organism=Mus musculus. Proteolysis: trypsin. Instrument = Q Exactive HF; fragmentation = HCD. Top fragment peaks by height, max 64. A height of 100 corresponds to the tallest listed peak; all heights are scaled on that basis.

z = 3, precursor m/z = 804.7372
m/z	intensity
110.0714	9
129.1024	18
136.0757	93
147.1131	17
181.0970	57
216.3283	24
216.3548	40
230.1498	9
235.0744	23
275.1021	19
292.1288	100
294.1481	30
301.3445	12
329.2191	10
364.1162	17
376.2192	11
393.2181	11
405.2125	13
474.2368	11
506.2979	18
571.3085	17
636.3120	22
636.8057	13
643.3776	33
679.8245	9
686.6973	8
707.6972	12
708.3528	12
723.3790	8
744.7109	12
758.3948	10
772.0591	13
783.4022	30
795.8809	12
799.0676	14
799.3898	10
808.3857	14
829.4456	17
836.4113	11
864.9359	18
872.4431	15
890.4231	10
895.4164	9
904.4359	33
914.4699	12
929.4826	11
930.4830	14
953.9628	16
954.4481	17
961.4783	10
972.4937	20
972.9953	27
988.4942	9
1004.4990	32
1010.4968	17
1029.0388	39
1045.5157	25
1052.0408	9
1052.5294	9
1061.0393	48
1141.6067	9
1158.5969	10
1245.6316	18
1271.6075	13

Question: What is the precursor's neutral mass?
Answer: It comes to 2411.190 Da, via (m/z − 1.00728) × 3.

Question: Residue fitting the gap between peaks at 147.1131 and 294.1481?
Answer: Gap 147.0350: methionine (M) with oxidation, residue mass 147.0354.

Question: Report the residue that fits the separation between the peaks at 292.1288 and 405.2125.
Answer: gap=113.0837; residue=leucine or isoleucine (L/I); residue mass=113.0841

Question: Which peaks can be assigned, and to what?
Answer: 110.07 = imm. H; 129.10 = y1-H2O; 136.08 = imm. Y; 147.11 = y1; 230.15 = y2-CH4SO; 275.10 = b2-NH3; 292.13 = b2; 294.15 = y2; 329.22 = y3-CH4SO; 393.22 = y3; 405.21 = b3; 474.24 = b4-H2O; 506.30 = y4; 571.31 = y10++; 636.31 = b10++; 679.82 = b11++; 707.70 = y18+++; 783.40 = prec-CH4SO+++; 799.07 = prec-NH3+++; 829.45 = y7; 895.42 = b15-H2O++; 904.44 = b15++; 953.96 = b16++; 1004.50 = y17++; 1010.50 = b17++; 1029.04 = y18-CH4SO++; 1052.04 = y18-H2O++; 1052.53 = y18-NH3++; 1061.04 = y18++; 1141.61 = y10; 1271.61 = b10

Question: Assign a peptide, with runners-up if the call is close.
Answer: YQLSIHEREDSPQSHVLVM(ox)K
Match confidence: 0.99